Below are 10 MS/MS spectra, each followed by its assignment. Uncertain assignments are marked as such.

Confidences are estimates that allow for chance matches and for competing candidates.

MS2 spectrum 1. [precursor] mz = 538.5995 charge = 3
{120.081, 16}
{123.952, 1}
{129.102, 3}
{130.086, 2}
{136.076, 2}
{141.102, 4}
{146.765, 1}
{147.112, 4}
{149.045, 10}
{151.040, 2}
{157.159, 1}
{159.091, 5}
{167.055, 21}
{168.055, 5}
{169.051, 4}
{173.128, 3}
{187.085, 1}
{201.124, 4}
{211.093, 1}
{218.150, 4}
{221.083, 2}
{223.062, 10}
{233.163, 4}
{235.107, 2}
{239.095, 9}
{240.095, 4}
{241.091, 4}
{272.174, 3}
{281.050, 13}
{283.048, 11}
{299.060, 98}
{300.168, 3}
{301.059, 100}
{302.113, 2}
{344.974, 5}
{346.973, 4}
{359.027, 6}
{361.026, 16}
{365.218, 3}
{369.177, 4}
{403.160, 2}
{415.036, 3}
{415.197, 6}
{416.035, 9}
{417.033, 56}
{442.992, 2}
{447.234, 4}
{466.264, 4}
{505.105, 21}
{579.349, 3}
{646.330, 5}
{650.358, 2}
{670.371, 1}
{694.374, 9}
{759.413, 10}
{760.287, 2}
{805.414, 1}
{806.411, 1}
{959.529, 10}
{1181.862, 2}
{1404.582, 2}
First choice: IWDFETQDLTFAK, 0.90
Share of listed intensity explained: 13%
Residues whose order the peaks leave open: I1-W2, F4-Q7
Peaks accounted for: F immonium at 120.081, y1-18 at 129.102, y1-17 at 130.086, y1 at 147.112, W immonium at 159.091, y2-17 at 201.124, y2 at 218.150, a2 at 272.174, b2 at 300.168, y3 at 365.218, b3 at 415.197, y4 at 466.264, y5 at 579.349, y6 at 694.374, y7-17 at 805.414

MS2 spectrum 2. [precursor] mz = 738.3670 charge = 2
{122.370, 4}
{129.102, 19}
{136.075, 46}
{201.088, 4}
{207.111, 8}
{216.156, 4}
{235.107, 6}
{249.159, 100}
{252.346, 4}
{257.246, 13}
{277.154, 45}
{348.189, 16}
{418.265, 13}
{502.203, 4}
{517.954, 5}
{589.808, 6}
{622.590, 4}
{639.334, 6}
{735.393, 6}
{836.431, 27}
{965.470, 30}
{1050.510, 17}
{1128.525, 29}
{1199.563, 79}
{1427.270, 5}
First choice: YIAYETSTETGIK, 0.99
Share of listed intensity explained: 85%
Residues whose order the peaks leave open: Y1-I2, S7-E9, T10-K13
Peaks accounted for: y1-18 at 129.102, Y immonium at 136.075, int(AY-28) at 207.111, int(AY) at 235.107, a2 at 249.159, b2 at 277.154, b3 at 348.189, y4 at 418.265, y7 at 735.393, y8 at 836.431, y9 at 965.470, y10 at 1128.525, y11 at 1199.563

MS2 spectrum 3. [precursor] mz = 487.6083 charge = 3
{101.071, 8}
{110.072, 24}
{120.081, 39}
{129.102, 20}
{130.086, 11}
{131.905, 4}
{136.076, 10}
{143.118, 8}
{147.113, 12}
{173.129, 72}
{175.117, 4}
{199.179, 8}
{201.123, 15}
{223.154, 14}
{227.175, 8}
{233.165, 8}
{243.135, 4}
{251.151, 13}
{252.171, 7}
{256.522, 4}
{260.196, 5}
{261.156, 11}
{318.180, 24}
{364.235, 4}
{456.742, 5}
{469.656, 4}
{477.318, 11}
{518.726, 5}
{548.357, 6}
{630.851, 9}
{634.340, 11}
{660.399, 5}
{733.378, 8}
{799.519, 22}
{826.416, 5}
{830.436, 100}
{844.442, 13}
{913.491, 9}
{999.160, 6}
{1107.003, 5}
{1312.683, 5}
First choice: TVGIFIPSKDEVR, 0.90
Share of listed intensity explained: 48%
Residues whose order the peaks leave open: T1-V2, G3-I6, S8-V12
Peaks accounted for: F immonium at 120.081, a2 at 173.129, y1 at 175.117, b2 at 201.123, int(GIF) at 318.180, y11^2 at 630.851, y6 at 733.378, y7 at 830.436

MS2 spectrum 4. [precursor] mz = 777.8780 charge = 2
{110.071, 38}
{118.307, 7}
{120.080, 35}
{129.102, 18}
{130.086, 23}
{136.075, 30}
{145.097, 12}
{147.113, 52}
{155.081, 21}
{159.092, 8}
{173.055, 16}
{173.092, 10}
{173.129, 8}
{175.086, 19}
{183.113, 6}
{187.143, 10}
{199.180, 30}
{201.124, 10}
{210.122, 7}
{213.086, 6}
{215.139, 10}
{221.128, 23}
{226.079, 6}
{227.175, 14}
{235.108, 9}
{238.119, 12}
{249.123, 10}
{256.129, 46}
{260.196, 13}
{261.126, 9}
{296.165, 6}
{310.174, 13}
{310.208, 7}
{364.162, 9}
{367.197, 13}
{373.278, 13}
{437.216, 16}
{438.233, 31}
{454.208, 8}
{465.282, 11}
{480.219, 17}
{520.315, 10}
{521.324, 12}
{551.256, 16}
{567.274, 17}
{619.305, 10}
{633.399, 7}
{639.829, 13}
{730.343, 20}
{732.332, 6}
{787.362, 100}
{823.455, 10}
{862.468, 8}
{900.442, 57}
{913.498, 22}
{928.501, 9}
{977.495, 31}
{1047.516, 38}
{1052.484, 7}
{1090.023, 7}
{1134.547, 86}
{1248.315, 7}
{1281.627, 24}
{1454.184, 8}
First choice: ATTFSFLGYEAGYK, 0.99
Share of listed intensity explained: 58%
Residues whose order the peaks leave open: A1-T2
Peaks accounted for: F immonium at 120.080, y1-18 at 129.102, y1-17 at 130.086, Y immonium at 136.075, a2 at 145.097, y1 at 147.113, b2-18 at 155.081, b2 at 173.092, int(TF-28) at 221.128, int(FS) at 235.108, int(TF) at 249.123, b3-18 at 256.129, y2 at 310.174, y3 at 367.197, y4 at 438.233, y5 at 567.274, y6 at 730.343, y7 at 787.362, y8 at 900.442, y9 at 1047.516, y10 at 1134.547, y11 at 1281.627

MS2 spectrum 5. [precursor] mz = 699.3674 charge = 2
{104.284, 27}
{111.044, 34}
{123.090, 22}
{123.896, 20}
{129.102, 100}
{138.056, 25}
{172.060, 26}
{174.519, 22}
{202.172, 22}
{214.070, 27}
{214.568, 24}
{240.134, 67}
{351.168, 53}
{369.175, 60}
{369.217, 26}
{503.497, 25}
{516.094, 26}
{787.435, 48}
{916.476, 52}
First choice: (pyro)-QKEIEANELNVK, 0.90
Share of listed intensity explained: 54%
Residues whose order the peaks leave open: Q1-K2, A6-K12
Peaks accounted for: y1-18 at 129.102, b2 at 240.134, b3-18 at 351.168, b3 at 369.175, y7 at 787.435, y8 at 916.476

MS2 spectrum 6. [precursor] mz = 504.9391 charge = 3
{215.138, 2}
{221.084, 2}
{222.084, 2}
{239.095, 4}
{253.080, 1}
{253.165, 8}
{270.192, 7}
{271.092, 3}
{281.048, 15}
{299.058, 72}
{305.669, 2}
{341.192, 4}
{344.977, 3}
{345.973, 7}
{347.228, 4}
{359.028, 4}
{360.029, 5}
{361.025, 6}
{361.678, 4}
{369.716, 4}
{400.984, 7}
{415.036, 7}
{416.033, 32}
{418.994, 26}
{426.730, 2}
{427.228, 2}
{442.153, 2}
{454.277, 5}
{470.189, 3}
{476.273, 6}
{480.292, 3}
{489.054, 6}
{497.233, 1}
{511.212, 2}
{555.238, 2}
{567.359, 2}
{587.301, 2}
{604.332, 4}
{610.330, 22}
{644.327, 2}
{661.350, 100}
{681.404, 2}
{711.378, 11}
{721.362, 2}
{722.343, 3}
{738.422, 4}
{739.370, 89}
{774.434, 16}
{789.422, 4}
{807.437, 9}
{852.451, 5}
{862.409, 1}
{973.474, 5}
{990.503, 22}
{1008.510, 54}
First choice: IRPENEIGQESIK, 0.99
Share of listed intensity explained: 47%
Residues whose order the peaks leave open: I1-R2, P3-N5, S11-K13
Peaks accounted for: b2-17 at 253.165, b2 at 270.192, b5^2 at 305.669, y3 at 347.228, b6-17^2 at 361.678, b7^2 at 426.730, b7^2 isotope at 427.228, int(PENE) at 470.189, y4 at 476.273, y5-17 at 587.301, y5 at 604.332, b5 at 610.330, y6-17 at 644.327, y6 at 661.350, a6 at 711.378, b6-18 at 721.362, b6-17 at 722.343, b6 at 739.370, y7 at 774.434, b7 at 852.451

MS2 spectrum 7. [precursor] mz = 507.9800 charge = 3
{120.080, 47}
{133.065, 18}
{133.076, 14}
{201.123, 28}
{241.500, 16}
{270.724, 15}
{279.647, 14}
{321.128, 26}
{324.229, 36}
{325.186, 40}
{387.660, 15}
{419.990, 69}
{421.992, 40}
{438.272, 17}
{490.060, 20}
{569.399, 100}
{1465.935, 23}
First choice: NPLLSSIDLPLLVK, 0.60
Peaks accounted for: int(PLL) at 324.229, b3 at 325.186, b4 at 438.272, y5 at 569.399

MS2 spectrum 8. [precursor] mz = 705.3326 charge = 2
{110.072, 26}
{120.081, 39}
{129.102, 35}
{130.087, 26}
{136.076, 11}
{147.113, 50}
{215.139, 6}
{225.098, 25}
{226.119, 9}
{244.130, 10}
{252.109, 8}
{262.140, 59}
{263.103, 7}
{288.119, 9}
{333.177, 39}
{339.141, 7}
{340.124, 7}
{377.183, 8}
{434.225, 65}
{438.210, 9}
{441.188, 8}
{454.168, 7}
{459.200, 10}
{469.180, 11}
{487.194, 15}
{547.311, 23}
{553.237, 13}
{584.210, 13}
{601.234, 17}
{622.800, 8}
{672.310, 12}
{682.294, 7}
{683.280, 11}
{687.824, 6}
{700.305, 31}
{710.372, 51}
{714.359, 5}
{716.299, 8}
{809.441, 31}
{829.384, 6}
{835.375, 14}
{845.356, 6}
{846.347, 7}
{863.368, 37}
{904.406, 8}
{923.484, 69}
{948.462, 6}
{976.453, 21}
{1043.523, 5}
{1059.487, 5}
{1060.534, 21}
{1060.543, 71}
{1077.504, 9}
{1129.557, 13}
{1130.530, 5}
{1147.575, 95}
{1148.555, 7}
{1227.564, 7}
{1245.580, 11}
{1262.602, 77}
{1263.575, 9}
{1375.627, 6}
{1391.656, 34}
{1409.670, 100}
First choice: TGSFISSTFYGDK, 0.90
Share of listed intensity explained: 18%
Residues whose order the peaks leave open: T1-I5, S6-G11
Peaks accounted for: F immonium at 120.081, y1-18 at 129.102, y1-17 at 130.087, Y immonium at 136.076, y1 at 147.113, y2-18 at 244.130, y2 at 262.140, y8 at 904.406, b11-18 at 1130.530, b12 at 1263.575

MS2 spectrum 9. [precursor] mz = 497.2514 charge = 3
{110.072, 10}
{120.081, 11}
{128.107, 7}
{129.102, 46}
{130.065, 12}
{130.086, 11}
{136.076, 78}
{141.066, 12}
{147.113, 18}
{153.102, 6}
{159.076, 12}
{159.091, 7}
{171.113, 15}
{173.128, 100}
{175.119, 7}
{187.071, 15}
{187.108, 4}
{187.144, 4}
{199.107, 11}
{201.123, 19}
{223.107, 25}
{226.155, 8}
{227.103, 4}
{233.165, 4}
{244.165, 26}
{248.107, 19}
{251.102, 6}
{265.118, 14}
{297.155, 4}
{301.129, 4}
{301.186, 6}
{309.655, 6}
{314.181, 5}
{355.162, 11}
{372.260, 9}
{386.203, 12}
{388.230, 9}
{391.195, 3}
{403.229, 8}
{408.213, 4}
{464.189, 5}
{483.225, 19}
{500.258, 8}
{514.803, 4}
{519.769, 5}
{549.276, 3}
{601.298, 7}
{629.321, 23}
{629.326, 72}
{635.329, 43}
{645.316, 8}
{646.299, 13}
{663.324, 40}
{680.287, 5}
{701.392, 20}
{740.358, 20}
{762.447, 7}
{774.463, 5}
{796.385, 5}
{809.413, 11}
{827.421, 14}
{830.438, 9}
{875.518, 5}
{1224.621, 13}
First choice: KANWYPTPEQQK, 0.99
Share of listed intensity explained: 43%
Residues whose order the peaks leave open: K1-N3, P6-T7, P8-E9
Peaks accounted for: y1-18 at 129.102, y1-17 at 130.086, Y immonium at 136.076, y1 at 147.113, W immonium at 159.091, b3-17 at 297.155, b3 at 314.181, int(PEQ) at 355.162, y3-17 at 386.203, y3 at 403.229, int(NWY) at 464.189, b4 at 500.258, y5 at 629.326, a5 at 635.329, b5-18 at 645.316, b5-17 at 646.299, b5 at 663.324, y7-18 at 809.413, y7 at 827.421

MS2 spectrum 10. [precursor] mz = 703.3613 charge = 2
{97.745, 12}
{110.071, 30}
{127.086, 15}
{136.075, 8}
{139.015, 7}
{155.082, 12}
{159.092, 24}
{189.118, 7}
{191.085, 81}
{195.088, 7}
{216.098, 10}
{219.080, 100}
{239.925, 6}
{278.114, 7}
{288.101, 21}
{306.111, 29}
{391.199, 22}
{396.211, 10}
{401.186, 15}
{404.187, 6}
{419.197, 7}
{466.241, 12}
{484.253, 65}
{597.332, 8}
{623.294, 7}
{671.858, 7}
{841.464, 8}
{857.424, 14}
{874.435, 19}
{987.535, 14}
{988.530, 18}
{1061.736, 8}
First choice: M(ox)ASIINYIHSQL, 0.99
Share of listed intensity explained: 77%
Residues whose order the peaks leave open: M1-A2, N6-Y7, H9-L12
Peaks accounted for: H immonium at 110.071, Y immonium at 136.075, b2-64 at 155.082, a2 at 191.085, int(SQ) at 216.098, b2 at 219.080, a3 at 278.114, b3-18 at 288.101, b3 at 306.111, a4 at 391.199, b4-18 at 401.186, b4 at 419.197, y4-18 at 466.241, y4 at 484.253, y5 at 597.332, y7-17 at 857.424, y7 at 874.435, y8 at 987.535

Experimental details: Taxon: Flavobacterium johnsoniae. The enzyme used for digestion was trypsin. MS instrument: Q Exactive Plus. Where isotope peaks gave a fragment's charge, it was converted to its singly charged m/z.